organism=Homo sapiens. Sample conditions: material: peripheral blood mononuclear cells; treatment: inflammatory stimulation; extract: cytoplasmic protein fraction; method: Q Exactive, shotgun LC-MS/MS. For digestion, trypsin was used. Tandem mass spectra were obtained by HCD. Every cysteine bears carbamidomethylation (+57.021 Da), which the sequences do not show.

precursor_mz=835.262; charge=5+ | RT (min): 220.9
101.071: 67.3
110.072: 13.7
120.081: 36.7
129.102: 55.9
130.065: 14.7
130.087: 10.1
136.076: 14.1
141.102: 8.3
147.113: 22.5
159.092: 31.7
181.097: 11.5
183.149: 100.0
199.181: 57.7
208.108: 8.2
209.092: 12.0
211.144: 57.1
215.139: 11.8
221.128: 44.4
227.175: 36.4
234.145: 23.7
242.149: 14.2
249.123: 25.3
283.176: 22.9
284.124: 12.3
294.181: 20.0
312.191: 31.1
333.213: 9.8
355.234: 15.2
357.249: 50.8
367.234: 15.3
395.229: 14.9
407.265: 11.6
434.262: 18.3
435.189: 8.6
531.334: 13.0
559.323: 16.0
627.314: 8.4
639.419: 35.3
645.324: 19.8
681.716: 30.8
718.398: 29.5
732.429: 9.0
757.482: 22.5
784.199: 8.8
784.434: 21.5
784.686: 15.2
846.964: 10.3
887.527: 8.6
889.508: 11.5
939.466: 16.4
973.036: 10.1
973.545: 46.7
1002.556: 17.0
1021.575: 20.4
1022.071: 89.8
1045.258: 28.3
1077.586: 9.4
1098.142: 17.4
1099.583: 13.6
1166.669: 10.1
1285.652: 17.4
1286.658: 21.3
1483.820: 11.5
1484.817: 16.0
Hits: {"(-17.03)-QGLLPLTFADPADYNKIHPVDKLTIQGLKDFTPGKPLK": 0.90}
Elemental formula: C195H307N47O54 | Calculated monoisotopic mass: 4171.2722 Da | Explained intensity: 37% | Bonds covered: 10 of 37 | Precursor neutral mass: 4171.274 Da | Order taken from the database: Q1-L4, P5-D10, P11-I17, P19-Q26, G27-K29, F31-T32, P33-K35, P36-L37
Assignments:
101.071: 67.3 imm Q
110.072: 13.7 imm H
120.081: 36.7 imm F
129.102: 55.9 y1-H2O
130.065: 14.7 unassigned
130.087: 10.1 y1-NH3
136.076: 14.1 imm Y
141.102: 8.3 unassigned
147.113: 22.5 y1
159.092: 31.7 unassigned
181.097: 11.5 unassigned
183.149: 100.0 unassigned
199.181: 57.7 unassigned
208.108: 8.2 unassigned
209.092: 12.0 unassigned
211.144: 57.1 unassigned
215.139: 11.8 unassigned
221.128: 44.4 unassigned
227.175: 36.4 unassigned
234.145: 23.7 unassigned
242.149: 14.2 unassigned
249.123: 25.3 unassigned
283.176: 22.9 internal PGK
284.124: 12.3 internal ADP
294.181: 20.0 internal PLT-H2O
312.191: 31.1 internal PLT
333.213: 9.8 unassigned
355.234: 15.2 unassigned
357.249: 50.8 y3
367.234: 15.3 a4
395.229: 14.9 b4
407.265: 11.6 unassigned
434.262: 18.3 y12^3+
435.189: 8.6 internal TFAD
531.334: 13.0 unassigned
559.323: 16.0 unassigned
627.314: 8.4 unassigned
639.419: 35.3 y6
645.324: 19.8 internal PLTFAD
681.716: 30.8 unassigned
718.398: 29.5 unassigned
732.429: 9.0 y20^3+
757.482: 22.5 unassigned
784.199: 8.8 unassigned
784.434: 21.5 unassigned
784.686: 15.2 unassigned
846.964: 10.3 unassigned
887.527: 8.6 y8
889.508: 11.5 unassigned
939.466: 16.4 unassigned
973.036: 10.1 unassigned
973.545: 46.7 unassigned
1002.556: 17.0 y9
1021.575: 20.4 unassigned
1022.071: 89.8 unassigned
1045.258: 28.3 y28^3+
1077.586: 9.4 unassigned
1098.142: 17.4 y20^2+
1099.583: 13.6 unassigned
1166.669: 10.1 y21^2+
1285.652: 17.4 unassigned
1286.658: 21.3 unassigned
1483.820: 11.5 unassigned
1484.817: 16.0 unassigned